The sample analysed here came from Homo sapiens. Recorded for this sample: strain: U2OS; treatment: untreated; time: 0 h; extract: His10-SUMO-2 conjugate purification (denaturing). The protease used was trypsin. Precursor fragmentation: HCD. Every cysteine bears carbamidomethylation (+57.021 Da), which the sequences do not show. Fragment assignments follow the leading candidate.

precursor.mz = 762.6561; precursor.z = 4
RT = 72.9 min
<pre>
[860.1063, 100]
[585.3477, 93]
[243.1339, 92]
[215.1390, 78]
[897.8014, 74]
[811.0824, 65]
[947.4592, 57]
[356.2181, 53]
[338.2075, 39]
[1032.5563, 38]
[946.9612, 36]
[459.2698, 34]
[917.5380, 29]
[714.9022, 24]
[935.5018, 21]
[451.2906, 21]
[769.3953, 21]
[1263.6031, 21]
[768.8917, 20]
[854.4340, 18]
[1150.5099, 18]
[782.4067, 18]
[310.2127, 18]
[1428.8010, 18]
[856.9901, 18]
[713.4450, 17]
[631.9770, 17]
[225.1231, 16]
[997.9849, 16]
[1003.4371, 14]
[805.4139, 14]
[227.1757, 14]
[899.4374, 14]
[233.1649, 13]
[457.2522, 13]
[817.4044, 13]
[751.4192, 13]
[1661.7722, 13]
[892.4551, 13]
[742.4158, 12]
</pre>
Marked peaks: [(215.1390, "a2"), (225.1231, "b2-H2O"), (227.1757, "int. LI"), (243.1339, "b2"), (338.2075, "b3-H2O"), (356.2181, "b3"), (451.2906, "b4-H2O"), (459.2698, "y8^2"), (585.3477, "y5"), (713.4450, "y6"), (714.9022, "y13^2"), (811.0824, "y22^3"), (860.1063, "y23^3"), (897.8014, "y24^3"), (917.5380, "y8"), (935.5018, "y25^3"), (1032.5563, "y9"), (1428.8010, "y13")]
Rank 1: ELILFSNSDNERSIPSLVDGFKPGQRK via the M+1 peak
ID confidence: 0.85
Alternative assignments: something unlisted 0.15
Theoretical neutral mass: 3045.5883 Da | Explained intensity: 67% | Source protein: DNA topoisomerase 2-beta (TOP2B, Q02880) | Location: 723-749 | Species: Homo sapiens | Neutral mass: 3046.595 Da (M+1 peak) | Stretches of unproven order: E1-L2, S6-I14, P15-V18, G20-F21, P23-K27